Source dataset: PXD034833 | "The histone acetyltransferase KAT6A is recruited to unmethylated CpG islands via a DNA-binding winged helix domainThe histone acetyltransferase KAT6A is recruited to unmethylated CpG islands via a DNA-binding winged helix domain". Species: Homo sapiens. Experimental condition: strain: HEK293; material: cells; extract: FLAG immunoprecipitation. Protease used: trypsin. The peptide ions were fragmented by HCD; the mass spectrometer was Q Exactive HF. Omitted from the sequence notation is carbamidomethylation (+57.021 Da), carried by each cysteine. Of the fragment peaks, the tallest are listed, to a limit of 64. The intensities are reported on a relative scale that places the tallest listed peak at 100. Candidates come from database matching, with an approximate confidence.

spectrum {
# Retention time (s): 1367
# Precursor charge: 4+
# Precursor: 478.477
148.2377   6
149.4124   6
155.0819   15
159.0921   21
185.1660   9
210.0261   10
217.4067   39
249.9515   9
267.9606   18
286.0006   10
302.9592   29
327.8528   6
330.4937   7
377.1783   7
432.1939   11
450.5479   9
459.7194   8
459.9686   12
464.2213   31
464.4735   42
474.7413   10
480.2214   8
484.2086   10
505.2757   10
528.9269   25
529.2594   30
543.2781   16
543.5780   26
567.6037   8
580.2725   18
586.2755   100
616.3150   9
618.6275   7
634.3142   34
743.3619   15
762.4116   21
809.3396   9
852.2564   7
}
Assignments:
505.2757 y4
634.3142 y5
762.4116 y6
543.2781 y8^2+
528.9269 y13^3+
586.2755 y15^3+
618.6275 y16^3+
464.2213 y16^4+
155.0819 b2
159.0921 imm. W
464.4735 y16^4+ iso1
529.2594 y13^3+ iso1
Suggested sequence: GPGDGGNRDHWKESDRK 0.99
PTMs: none
Monoisotopic mass: 1909.8779 Da
Explained intensity: 53%
Bond coverage: 7 of 16
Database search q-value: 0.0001
Precursor neutral mass: 1909.879 Da